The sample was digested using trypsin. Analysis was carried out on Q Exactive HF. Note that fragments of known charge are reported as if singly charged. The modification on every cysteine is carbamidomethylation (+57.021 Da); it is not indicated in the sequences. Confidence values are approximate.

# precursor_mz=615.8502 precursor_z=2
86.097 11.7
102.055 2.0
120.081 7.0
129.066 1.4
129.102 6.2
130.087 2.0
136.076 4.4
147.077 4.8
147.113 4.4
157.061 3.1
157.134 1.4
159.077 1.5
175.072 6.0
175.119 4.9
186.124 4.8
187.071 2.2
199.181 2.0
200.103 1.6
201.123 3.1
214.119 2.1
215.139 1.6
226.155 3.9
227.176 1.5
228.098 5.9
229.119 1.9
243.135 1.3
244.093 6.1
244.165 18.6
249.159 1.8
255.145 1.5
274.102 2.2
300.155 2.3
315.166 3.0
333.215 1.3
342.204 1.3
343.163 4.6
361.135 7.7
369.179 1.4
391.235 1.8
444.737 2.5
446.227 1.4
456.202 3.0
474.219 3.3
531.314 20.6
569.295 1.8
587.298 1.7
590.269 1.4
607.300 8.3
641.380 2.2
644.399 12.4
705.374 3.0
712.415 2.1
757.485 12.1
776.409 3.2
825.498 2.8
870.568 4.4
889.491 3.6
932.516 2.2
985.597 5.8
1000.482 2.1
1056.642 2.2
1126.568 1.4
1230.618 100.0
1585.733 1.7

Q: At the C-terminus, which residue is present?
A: K, lysine.

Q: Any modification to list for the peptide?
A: No reportable modification.

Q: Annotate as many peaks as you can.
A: y1 +K = 147.11 | y3 +SV = 333.22 | y5 +PT = 531.31 | y6 +L = 644.40 | y7 +L = 757.49 | y8 +L = 870.57 | y9 +D = 985.60 | y10 +A = 1056.64 | b2 +SS = 175.07 | b4 +AD = 361.14 | b5 +L = 474.22 | b6 +L = 587.30 | y1-H2O = 129.10 | y1-NH3 = 130.09 | b2-H2O = 157.06 | b3-H2O = 228.10 | b5-H2O = 456.20 | b6-H2O = 569.30 | a2 = 147.08 | a5 = 446.23 | int. SAD = 274.10 | int. ADL = 300.16 | int. DLL = 342.20 | immonium L/I = 86.10

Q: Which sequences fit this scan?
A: SSADLLLPTSVK (0.99)

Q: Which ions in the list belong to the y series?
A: y1, y3, y5, y6, y7, y8, y9 and y10.